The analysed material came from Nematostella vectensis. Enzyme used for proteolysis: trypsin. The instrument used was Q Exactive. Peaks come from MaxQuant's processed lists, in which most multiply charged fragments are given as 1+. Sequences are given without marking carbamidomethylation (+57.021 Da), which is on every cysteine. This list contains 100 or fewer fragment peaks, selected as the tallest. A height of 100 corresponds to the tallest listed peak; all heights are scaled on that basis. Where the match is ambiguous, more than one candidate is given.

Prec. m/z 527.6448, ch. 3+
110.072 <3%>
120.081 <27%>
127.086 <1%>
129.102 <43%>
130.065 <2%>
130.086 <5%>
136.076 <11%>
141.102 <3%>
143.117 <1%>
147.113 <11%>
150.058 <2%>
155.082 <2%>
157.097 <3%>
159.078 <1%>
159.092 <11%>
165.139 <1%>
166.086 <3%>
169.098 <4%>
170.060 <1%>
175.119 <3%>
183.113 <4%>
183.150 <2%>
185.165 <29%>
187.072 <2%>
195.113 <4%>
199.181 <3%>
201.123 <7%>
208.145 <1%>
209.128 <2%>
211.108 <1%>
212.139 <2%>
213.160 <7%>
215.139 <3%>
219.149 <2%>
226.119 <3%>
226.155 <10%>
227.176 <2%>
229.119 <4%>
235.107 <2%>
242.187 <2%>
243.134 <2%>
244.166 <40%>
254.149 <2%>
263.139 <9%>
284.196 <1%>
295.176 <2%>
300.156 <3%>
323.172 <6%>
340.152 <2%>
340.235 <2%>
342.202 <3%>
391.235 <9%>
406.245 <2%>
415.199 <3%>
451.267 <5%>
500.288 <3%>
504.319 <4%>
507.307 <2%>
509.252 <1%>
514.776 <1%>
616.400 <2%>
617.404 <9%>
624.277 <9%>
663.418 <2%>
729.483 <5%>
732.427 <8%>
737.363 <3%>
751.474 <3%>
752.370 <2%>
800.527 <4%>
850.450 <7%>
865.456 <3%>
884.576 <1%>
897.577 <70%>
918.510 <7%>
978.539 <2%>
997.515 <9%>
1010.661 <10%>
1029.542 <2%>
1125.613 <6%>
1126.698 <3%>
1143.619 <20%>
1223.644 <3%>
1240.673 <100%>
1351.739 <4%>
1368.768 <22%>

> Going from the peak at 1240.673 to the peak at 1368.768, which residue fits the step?
For a gap of 128.095, the match is lysine (K), with residue mass 128.095.

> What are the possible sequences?
VLKPPQWDILFPK (prob. 99%)

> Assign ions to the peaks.
120.081 -> imm(F); 129.102 -> y1-H2O; 130.086 -> y1-NH3; 147.113 -> y1; 159.092 -> imm(W); 185.165 -> a2; 195.113 -> internal PP; 199.181 -> internal IL-CO; 201.123 -> internal DI-CO; 213.160 -> b2; 226.119 -> internal PQ; 226.155 -> y2-H2O; 227.176 -> internal IL; 229.119 -> internal DI; 242.187 -> internal LK; 244.166 -> y2; 323.172 -> internal PPQ; 342.202 -> internal DIL; 391.235 -> y3; 415.199 -> internal WDI; 451.267 -> internal KPPQ; 504.319 -> y4; 509.252 -> internal PPQW; 617.404 -> y5; 624.277 -> internal PPQWD; 663.418 -> b6; 732.427 -> y6; 737.363 -> internal PPQWDI; 918.510 -> y7; 1029.542 -> y8-NH3; 1125.613 -> y9-H2O; 1143.619 -> y9; 1223.644 -> y10-NH3; 1240.673 -> y10; 1351.739 -> y11-NH3; 1368.768 -> y11

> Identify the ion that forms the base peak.
That peak, m/z 1240.673, is y10: the last 10 residues (PPQWDILFPK), charge 1+.

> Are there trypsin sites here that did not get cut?
No missed cleavages.